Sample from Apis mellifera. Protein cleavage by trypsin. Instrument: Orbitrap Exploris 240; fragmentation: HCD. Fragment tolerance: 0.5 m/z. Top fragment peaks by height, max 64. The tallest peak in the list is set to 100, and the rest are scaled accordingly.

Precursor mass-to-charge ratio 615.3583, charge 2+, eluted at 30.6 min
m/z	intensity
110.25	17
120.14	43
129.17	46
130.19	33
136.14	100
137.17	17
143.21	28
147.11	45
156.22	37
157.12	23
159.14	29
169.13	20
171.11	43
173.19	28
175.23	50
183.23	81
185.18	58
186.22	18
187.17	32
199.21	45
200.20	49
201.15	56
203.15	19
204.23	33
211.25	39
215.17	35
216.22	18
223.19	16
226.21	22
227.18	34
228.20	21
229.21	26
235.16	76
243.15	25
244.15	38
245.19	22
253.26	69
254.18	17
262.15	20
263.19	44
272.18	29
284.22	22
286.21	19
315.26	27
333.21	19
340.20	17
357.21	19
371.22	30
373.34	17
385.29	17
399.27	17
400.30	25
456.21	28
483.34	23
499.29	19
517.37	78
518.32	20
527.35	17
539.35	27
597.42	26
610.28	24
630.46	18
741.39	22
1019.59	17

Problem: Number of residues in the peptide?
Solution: The peptide has 12 residues.

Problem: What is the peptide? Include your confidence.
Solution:
1) IGLTNTLAIEGK (99%)

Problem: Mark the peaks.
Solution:
129.17 y1-H2O
143.21 a2
147.11 y1
171.11 b2
204.23 y2
284.22 b3
315.26 y3-H2O
333.21 y3
357.21 a4 or y7-H2O^2
385.29 b4
499.29 b5
517.37 y5
518.32 y5 13C
630.46 y6

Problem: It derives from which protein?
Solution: Peroxisomal multifunctional enzyme type 2 (LOC409986, A0A7M7H4U4), residues 173 to 184.

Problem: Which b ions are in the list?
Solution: b2, b3, b4 and b5.